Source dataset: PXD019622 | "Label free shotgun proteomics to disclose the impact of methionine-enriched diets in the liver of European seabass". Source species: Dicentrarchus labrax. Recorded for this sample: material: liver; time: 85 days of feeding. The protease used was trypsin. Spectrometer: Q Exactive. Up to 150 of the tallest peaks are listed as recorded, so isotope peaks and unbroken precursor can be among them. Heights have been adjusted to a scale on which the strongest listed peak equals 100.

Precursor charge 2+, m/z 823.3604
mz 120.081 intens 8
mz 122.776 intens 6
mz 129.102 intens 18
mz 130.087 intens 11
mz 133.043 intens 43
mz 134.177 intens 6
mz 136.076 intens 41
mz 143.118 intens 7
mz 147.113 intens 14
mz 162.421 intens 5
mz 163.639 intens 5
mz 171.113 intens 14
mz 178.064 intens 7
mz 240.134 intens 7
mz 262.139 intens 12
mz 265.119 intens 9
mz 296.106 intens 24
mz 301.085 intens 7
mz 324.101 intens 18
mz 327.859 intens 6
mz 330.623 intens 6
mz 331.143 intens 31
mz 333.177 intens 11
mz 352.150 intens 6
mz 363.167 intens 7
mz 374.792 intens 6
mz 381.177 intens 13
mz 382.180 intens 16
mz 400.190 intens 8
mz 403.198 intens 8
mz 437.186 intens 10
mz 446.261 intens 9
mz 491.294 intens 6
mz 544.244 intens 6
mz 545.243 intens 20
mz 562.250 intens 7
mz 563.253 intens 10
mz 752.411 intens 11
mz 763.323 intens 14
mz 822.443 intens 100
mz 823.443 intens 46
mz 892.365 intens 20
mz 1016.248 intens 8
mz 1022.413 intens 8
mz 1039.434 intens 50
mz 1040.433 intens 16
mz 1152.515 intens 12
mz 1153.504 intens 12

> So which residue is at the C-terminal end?
Lysine, i.e. K.

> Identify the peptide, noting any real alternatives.
  AVC(+57.02)YIFESNNDGEK | firm, 99%

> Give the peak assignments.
[(147.113, "y1 +K"), (333.177, "y3 +GE"), (562.250, "y5 +ND"), (763.323, "y7 +SN"), (892.365, "y8 +E"), (1039.434, "y9 +F"), (1152.515, "y10 +I"), (171.113, "b2 +AV"), (331.143, "b3 +C(+57.02)"), (129.102, "y1-H2O"), (130.087, "y1-NH3"), (1022.413, "y9-NH3"), (143.118, "a2"), (296.106, "internal-C(+57.02)Y-CO"), (324.101, "internal-C(+57.02)Y"), (437.186, "internal-C(+57.02)YI"), (120.081, "imm(F)"), (133.043, "imm(C(cam))"), (136.076, "imm(Y)"), (1040.433, "y9 13C")]

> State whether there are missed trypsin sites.
There are none.

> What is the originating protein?
DCC-interacting protein 13-alpha (appl1, A0A8C4DD43), residues 603 to 616.